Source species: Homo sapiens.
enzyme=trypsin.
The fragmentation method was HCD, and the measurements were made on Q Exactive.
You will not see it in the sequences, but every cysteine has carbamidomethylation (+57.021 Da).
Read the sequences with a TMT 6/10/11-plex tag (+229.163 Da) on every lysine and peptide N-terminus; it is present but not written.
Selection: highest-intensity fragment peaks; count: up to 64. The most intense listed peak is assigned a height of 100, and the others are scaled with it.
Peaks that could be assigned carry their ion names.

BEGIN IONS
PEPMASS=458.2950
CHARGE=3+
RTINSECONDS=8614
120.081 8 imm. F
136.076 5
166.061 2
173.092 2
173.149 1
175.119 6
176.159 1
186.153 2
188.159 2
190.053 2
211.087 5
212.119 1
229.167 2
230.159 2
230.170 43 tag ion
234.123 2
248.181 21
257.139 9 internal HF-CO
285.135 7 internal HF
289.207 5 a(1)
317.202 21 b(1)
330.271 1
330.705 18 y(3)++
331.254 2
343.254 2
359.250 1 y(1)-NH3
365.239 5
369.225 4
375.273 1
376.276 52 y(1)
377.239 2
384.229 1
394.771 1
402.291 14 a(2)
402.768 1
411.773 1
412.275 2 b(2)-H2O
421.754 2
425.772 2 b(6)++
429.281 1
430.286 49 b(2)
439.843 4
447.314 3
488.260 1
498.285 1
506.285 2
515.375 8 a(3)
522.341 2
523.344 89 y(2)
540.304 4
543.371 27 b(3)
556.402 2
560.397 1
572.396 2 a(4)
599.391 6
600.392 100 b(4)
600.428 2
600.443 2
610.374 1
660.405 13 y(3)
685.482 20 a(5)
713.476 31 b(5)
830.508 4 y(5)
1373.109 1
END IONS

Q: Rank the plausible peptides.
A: SLIGLHFK (prob. 99%)

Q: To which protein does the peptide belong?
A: Protein mago nashi homolog 2 (MAGOHB, Q96A72), residues 137 to 144; number of other genes with the same peptide: 1.

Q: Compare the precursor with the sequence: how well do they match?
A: The calculated m/z equals 458.2954; accordingly, the error equals -0.9 ppm.

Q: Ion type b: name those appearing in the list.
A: b1, b2, b3, b4, b5 and b6.